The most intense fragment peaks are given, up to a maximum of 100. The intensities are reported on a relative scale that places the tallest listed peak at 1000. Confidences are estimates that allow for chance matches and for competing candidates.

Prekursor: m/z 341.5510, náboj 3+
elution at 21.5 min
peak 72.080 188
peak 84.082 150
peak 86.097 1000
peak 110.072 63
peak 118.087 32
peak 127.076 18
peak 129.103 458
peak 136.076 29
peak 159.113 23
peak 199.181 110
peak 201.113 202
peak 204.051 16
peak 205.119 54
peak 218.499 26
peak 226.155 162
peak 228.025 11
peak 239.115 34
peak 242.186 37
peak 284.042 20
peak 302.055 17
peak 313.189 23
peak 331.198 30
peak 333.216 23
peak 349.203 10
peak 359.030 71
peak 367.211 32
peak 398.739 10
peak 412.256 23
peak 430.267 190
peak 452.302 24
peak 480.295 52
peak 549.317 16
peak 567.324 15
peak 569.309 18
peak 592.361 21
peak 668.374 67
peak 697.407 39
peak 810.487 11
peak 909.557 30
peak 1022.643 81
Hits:
1. ILKTHPKSV - 99%
Molecular formula: C47H83N13O12
Theoretical neutral mass: 1021.6284 Da
Explained intensity: 70%
Bond coverage: 8 of 8
Protein match: AP-3 complex subunit delta-1 (AP3D1, O14617)
Protein positions: 330-338
Neutral mass: 1021.631 Da
Order not fixed by the main ion series: none
Peak labels:
118.087 y1
205.119 y2
333.216 y3
430.267 y4
567.324 y5
668.374 y6
398.739 y7(2+)
909.557 y8
412.256 y4-18
549.317 y5-18
199.181 a2
1022.643 prec
226.155 int PK
239.115 int TH
242.186 int LK
313.189 int PKS
367.211 int KTH
480.295 int LKTH
72.080 imm. V
84.082 imm. K-17
86.097 imm. L/I
110.072 imm. H

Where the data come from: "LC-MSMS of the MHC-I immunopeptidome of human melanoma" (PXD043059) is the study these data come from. Species of origin: Homo sapiens. Prep note: protease digestion skipped. What were the spectra measured on? orbitrap.